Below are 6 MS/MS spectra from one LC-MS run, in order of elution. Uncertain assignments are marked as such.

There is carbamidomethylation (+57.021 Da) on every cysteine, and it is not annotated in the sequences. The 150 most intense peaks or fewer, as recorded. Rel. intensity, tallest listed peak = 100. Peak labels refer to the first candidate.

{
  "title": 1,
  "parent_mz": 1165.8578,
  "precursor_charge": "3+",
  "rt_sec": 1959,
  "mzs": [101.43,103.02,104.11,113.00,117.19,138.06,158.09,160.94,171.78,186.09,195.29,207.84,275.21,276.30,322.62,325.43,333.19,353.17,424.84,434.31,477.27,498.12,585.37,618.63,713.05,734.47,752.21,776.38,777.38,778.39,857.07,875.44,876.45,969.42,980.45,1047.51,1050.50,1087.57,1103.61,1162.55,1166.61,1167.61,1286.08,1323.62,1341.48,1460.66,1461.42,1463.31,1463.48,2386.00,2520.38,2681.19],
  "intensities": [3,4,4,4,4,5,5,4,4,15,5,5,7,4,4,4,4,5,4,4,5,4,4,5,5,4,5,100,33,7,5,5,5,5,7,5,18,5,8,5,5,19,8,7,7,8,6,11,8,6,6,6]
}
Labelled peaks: 776.38 = y(7), 777.38 = y(7)+i, 186.09 = b(2), 1460.66 = y(30)-H2O²⁺, 778.39 = y(7)+2i, 275.21 = y(2), 477.27 = y(4), 876.45 = y(8)+i, 158.09 = a(2), 1162.55 = y(11), 875.44 = y(8)
Proposed peptides: {"NAEQNGPVDGQGDNPGPQAAEQGTDTAVPSDSDKK picked at isotope +1": "outside chance, 35%", "NAEQNGPVDGQGDNPGPQAAEQ(+0.98)GTDTAVPSDSDKK": "outside chance, 10%", "NAEQNGPVDGQGDNPGPQ(+0.98)AAEQGTDTAVPSDSDKK": "outside chance, 10%"}

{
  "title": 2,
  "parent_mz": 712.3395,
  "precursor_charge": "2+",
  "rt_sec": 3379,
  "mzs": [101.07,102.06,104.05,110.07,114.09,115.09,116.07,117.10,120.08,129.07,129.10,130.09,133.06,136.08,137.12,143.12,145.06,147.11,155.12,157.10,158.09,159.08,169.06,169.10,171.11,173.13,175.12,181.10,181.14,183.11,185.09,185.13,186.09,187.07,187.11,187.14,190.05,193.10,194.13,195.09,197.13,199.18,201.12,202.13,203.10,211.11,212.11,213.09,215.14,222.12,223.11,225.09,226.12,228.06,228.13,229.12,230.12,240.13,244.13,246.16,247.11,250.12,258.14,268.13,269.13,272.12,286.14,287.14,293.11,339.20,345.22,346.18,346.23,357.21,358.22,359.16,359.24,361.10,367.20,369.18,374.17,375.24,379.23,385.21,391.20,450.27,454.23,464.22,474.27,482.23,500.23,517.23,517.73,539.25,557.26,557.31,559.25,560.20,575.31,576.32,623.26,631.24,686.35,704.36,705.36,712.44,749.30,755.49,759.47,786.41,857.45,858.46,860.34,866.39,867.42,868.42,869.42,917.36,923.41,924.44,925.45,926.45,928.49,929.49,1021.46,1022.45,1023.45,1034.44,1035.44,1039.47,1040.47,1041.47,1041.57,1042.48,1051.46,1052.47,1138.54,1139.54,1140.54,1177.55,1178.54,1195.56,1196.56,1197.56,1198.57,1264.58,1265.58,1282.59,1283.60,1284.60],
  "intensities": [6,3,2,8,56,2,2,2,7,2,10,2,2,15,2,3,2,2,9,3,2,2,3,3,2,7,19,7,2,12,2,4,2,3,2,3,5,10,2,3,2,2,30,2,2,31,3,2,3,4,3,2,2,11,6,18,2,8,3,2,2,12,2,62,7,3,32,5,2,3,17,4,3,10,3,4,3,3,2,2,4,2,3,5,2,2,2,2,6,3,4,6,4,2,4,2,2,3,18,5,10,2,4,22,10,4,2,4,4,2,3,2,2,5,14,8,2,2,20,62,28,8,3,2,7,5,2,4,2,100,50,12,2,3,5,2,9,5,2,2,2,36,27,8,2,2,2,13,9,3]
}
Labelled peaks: 1039.47 = y(9), 268.13 = b(3)-H2O, 924.44 = y(8), 114.09 = a(1), 1040.47 = y(9)+i, 1195.56 = y(11), 286.14 = b(3), 211.11 = b(2)-H2O, 201.12 = a(2), 925.45 = y(8)+i, 1196.56 = y(11)+i, 704.36 = y(6), 175.12 = y(1), 229.12 = b(2), 575.31 = y(5), 345.22 = y(3), 136.08 = Y immonium, 867.42 = y(7), 1282.59 = y(12), 1041.47 = y(9)+2i, 129.10 = int(GV-CO), 705.36 = y(6)+i, 357.21 = a(4), 1138.54 = y(10), 1283.60 = y(12)+i, 1197.56 = y(11)+2i, 926.45 = y(8)+2i, 868.42 = y(7)+i, 1021.46 = y(9)-H2O, 269.13 = b(3)-H2O+i, 474.27 = y(4), 1139.54 = y(10)+i, 385.21 = b(4), 576.32 = y(5)+i, 287.14 = b(3)+i, 500.23 = b(5), 359.16 = int(SGVD), 686.35 = y(6)-H2O, 557.26 = b(6), 157.10 = int(GV), 169.06 = int(EG-H2O), 482.23 = b(5)-H2O, 346.23 = y(3)+i, 1284.60 = y(12)+2i, 272.12 = int(GVD), 187.07 = int(EG), 358.22 = a(4)+i, 212.11 = b(2)-H2O+i, 143.12 = int(GI-CO), 1042.48 = y(9)+3i, 102.06 = E immonium, 244.13 = int(SGV), 1178.54 = y(11)-NH3, 258.14 = a(3), 115.09 = a(1)+i, 158.09 = y(1)-NH3, 1264.58 = y(12)-H2O, 202.13 = a(2)+i, 1140.54 = y(10)+2i, 1177.55 = y(11)-H2O, 171.11 = int(GI), 293.11 = int(YE), 145.06 = int(SG), 539.25 = b(6)-H2O, 230.12 = b(2)+i, 557.31 = y(5)-H2O, 1198.57 = y(11)+3i, 226.12 = int(SGV-H2O), 159.08 = int(EG-CO), 367.20 = b(4)-H2O, 869.42 = y(7)+2i, 1265.58 = y(12)-H2O+i
Proposed peptides: {"(+42.01)-VSGVDGYETEGIR": "secure, 99%"}

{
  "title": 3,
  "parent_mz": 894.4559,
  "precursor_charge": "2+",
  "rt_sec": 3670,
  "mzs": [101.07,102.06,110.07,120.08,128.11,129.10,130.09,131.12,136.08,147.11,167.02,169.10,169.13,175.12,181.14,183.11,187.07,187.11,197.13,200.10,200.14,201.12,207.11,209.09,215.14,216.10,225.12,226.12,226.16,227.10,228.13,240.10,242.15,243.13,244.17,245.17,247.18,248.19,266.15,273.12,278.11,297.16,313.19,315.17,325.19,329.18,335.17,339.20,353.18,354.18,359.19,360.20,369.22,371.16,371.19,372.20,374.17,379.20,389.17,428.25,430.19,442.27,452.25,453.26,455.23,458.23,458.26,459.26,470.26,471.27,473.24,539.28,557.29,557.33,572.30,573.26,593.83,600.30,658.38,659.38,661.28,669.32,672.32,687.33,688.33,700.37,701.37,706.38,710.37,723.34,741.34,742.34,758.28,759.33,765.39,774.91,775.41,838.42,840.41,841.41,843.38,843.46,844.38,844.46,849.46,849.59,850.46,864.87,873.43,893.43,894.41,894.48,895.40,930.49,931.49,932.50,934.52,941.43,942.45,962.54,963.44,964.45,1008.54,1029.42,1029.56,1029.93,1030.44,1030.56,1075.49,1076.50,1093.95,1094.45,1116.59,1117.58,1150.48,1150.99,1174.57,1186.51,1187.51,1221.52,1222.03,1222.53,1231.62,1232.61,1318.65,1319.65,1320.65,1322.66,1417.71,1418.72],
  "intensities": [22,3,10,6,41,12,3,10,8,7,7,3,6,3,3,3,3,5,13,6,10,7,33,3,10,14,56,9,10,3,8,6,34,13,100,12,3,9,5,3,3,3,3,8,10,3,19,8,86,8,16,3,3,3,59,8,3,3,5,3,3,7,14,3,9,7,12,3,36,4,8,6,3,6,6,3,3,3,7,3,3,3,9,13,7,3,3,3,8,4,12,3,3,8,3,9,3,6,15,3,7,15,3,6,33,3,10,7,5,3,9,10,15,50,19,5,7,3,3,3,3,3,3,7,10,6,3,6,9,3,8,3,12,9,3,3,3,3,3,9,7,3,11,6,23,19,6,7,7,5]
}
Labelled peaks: 244.17 = y(2), 353.18 = b(3)-H2O, 371.19 = b(3), 225.12 = b(2)-H2O, 930.49 = y(9), 128.11 = a(1), 470.26 = b(4), 1318.65 = y(13), 101.07 = Q immonium, 931.49 = y(9)+i, 1319.65 = y(13)+i, 359.19 = y(3), 843.46 = y(8), 840.41 = b(8)-H2O, 216.10 = int(SQ), 452.25 = b(4)-H2O, 243.13 = b(2), 129.10 = y(1)-H2O, 458.26 = y(4), 1116.59 = y(11), 741.34 = b(7)-H2O, 245.17 = y(2)+i, 1231.62 = y(12), 215.14 = a(2), 226.16 = y(2)-H2O, 200.14 = int(QV-CO), 1029.56 = y(10), 672.32 = b(6), 228.13 = int(QV), 354.18 = b(3)-H2O+i, 372.20 = b(3)+i, 315.17 = int(SQV), 1417.71 = y(14), 147.11 = y(1), 658.38 = y(6), 442.27 = a(4), 201.12 = int(TV), 539.28 = b(5)-H2O, 557.33 = y(5), 844.46 = y(8)+i, 1320.65 = y(13)+2i, 1030.56 = y(10)+i, 932.50 = y(9)+2i, 187.11 = int(VS), 389.17 = int(VSDS), 1418.72 = y(14)+i, 471.27 = b(4)+i, 273.12 = int(SGQ), 130.09 = y(1)-NH3, 659.38 = y(6)+i, 169.10 = int(VS-H2O), 297.16 = int(SQV-H2O), 557.29 = b(5), 183.11 = int(TV-H2O), 742.34 = b(7)-H2O+i, 360.20 = y(3)+i, 453.26 = b(4)-H2O+i, 841.41 = b(8)-H2O+i, 459.26 = y(4)+i, 430.19 = int(QVSD), 428.25 = int(QTVV), 374.17 = int(SGQT)
Proposed peptides: {"(+42.01)-LSQVSDSVSGQTVVDPK": "secure, 99%"}

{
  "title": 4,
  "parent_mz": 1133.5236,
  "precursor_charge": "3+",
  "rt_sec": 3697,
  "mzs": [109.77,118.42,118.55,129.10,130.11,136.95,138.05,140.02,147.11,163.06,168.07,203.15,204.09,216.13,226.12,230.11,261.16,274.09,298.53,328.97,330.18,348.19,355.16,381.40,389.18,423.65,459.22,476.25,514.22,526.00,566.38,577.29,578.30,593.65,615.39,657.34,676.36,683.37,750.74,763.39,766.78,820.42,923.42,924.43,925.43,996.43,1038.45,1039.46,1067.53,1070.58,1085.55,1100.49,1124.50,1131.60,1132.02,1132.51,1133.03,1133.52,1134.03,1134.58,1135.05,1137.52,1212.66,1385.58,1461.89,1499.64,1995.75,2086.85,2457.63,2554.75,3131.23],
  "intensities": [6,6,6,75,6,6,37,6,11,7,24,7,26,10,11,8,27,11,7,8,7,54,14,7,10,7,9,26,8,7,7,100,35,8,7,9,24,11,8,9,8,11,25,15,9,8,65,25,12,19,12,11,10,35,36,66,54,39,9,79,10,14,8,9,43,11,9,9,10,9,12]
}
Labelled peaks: 577.29 = y(5), 129.10 = y(1)-H2O, 1038.45 = y(9), 348.19 = y(3), 578.30 = y(5)+i, 261.16 = y(2), 476.25 = y(4), 923.42 = y(8), 1039.46 = y(9)+i, 676.36 = y(6), 924.43 = y(8)+i, 355.16 = int(PQE), 1137.52 = y(10), 1067.53 = b(10)-H2O, 1085.55 = b(10), 226.12 = int(PQ), 147.11 = y(1), 683.37 = b(6), 216.13 = int(SK), 459.22 = y(4)-NH3, 925.43 = y(8)+2i, 763.39 = y(7), 230.11 = y(4)-NH3²⁺, 330.18 = y(3)-H2O, 130.11 = y(1)-H2O+i
Proposed peptides: {"ISKPQELSSDLNVGDTSQNSCVDCSVTQSNK picked at isotope +1": "probable, 85%"}

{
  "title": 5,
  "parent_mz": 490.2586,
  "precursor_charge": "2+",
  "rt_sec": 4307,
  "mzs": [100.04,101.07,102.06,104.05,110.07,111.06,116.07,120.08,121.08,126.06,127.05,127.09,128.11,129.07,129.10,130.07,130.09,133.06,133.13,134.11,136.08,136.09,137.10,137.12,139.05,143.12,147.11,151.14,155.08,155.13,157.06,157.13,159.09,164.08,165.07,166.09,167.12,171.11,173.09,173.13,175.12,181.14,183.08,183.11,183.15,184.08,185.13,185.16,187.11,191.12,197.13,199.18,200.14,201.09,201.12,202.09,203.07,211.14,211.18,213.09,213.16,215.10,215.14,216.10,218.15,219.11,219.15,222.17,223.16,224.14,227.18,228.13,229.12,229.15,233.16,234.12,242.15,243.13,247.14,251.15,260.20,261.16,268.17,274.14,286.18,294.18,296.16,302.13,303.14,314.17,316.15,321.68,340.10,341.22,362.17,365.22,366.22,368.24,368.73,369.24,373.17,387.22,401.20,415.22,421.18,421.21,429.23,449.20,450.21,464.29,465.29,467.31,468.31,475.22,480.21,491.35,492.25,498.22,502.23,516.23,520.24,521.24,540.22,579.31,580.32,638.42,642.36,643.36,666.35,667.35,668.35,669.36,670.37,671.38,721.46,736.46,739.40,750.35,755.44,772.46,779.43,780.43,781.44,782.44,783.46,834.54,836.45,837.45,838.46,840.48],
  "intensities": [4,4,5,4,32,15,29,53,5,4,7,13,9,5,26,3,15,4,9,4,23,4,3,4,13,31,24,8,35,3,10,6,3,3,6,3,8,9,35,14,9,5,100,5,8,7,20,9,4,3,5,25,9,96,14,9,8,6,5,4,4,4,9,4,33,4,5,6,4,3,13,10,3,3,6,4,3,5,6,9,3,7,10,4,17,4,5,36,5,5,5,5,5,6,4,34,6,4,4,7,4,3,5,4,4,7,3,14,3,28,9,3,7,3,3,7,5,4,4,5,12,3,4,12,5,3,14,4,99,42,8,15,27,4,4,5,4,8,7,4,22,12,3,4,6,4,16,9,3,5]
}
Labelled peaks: 183.08 = b(2)-H2O, 666.35 = y(6), 201.09 = b(2), 120.08 = F immonium, 667.35 = y(6)+i, 302.13 = int(SDV), 173.09 = a(2), 365.22 = y(3), 218.15 = y(2), 143.12 = int(GI-CO), 116.07 = a(1), 464.29 = y(4), 129.10 = y(1)-H2O, 147.11 = y(1), 779.43 = y(7), 286.18 = a(3), 836.45 = y(8), 130.09 = y(1)-NH3, 449.20 = int(SDVF), 201.12 = y(2)-NH3, 579.31 = y(5), 780.43 = y(7)+i, 837.45 = y(8)+i, 200.14 = y(2)-H2O, 202.09 = b(2)+i, 465.29 = y(4)+i, 171.11 = int(GI), 668.35 = y(6)+2i, 203.07 = int(SD), 184.08 = b(2)-H2O+i, 247.14 = int(VF), 366.22 = y(3)+i, 401.20 = b(4), 580.32 = y(5)+i, 296.16 = b(3)-H2O, 219.15 = int(VF-CO), 303.14 = int(SDV)+i, 316.15 = int(ISD), 516.23 = b(5), 121.08 = F immonium+i, 314.17 = b(3), 362.17 = int(DVF), 373.17 = int(GISD), 215.10 = int(DV), 498.22 = b(5)-H2O, 219.11 = int(FA), 187.11 = int(DV-CO), 415.22 = int(ISDV), 191.12 = int(FA-CO), 781.44 = y(7)+2i, 838.46 = y(8)+2i, 450.21 = int(SDVF)+i
Proposed peptides: {"(+42.01)-TGISDVFAK": "secure, 99%"}

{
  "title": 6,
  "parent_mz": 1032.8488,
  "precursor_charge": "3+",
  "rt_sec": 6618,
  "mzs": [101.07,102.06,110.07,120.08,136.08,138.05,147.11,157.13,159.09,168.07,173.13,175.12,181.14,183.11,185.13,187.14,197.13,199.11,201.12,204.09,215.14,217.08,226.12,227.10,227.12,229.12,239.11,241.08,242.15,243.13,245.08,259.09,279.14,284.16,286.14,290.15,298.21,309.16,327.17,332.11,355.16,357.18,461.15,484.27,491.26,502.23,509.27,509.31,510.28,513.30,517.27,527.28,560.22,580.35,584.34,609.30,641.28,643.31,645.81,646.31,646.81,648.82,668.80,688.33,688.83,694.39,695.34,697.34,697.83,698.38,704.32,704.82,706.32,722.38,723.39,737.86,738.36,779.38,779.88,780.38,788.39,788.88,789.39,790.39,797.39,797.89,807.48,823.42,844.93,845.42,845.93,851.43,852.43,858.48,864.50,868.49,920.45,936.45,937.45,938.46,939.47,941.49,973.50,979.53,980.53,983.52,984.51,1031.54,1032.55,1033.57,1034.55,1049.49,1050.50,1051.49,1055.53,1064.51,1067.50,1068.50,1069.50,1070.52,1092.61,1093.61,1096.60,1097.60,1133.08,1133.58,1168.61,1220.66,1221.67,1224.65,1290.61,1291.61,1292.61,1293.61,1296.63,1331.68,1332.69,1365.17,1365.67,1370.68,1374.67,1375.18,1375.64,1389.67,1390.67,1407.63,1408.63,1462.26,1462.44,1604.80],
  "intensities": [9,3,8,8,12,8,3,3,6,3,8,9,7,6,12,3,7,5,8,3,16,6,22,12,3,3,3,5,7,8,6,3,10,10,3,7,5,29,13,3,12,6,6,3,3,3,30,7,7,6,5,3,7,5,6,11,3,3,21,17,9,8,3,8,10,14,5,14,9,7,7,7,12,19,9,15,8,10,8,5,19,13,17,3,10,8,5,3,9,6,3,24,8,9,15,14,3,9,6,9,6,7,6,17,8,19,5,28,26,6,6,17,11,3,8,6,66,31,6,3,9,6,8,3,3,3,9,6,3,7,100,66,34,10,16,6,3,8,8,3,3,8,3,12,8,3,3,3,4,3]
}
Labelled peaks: 1290.61 = y(11), 1067.50 = b(9), 1291.61 = y(11)+i, 1292.61 = y(11)+2i, 1068.50 = b(9)+i, 309.16 = int(PQT-H2O), 851.43 = b(7), 226.12 = int(PQ), 645.81 = y(11)²⁺, 722.38 = b(6), 788.39 = b(14)-H2O²⁺, 789.39 = b(14)-H2O²⁺+2i, 646.31 = y(11)²⁺+i, 1049.49 = b(9)-H2O, 215.14 = int(TL), 737.86 = b(13)-H2O²⁺, 697.34 = b(12)²⁺, 327.17 = int(PQT), 788.88 = b(14)-H2O²⁺+i, 355.16 = int(EPQ), 227.10 = int(EP), 1389.67 = y(12), 609.30 = b(5), 1050.50 = b(9)-H2O+i, 797.39 = b(14)²⁺, 688.83 = b(12)-H2O²⁺+i, 1293.61 = y(11)+3i, 844.93 = b(15)-H2O²⁺, 938.46 = b(8), 646.81 = y(11)²⁺+2i, 101.07 = Q immonium, 697.83 = b(12)²⁺+i, 723.39 = b(6)+i, 936.45 = y(8), 175.12 = y(1), 120.08 = F immonium, 201.12 = int(TV), 173.13 = int(TV-CO), 852.43 = b(7)+i, 110.07 = H immonium, 797.89 = b(14)²⁺+i, 738.36 = b(13)-H2O²⁺+i, 1390.67 = y(12)+i, 243.13 = int(LE), 688.33 = b(12)-H2O²⁺, 197.13 = int(VP), 290.15 = y(2), 242.15 = int(QL), 217.08 = int(ES), 845.42 = b(15)-H2O²⁺+i, 1069.50 = b(9)+2i, 939.47 = b(8)+i, 937.45 = y(8)+i, 183.11 = int(TV-H2O), 1064.51 = y(9), 199.11 = int(EP-CO), 517.27 = y(4), 695.34 = y(12)²⁺, 102.06 = E immonium, 229.12 = int(ID), 484.27 = int(EQLL), 920.45 = b(8)-H2O, 1375.64 = b(12)-H2O, 187.14 = int(TL-CO), 239.11 = b(2), 527.28 = int(PQTVT), 502.23 = int(PEQF), 1051.49 = b(9)-H2O+2i, 845.93 = b(15)-H2O²⁺+2i, 227.12 = int(PQ)+i
Proposed peptides: {"HTEQLLESEPQTVTLVPEQFSNANIDR picked at isotope +1": "probable, 90%"}

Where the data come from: This one is from Homo sapiens. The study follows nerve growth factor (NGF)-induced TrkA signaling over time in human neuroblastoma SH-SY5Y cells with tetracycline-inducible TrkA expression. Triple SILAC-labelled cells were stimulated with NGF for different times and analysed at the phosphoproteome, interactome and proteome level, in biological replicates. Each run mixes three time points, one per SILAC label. Cleavage enzyme: trypsin. Peptide fragmentation: HCD.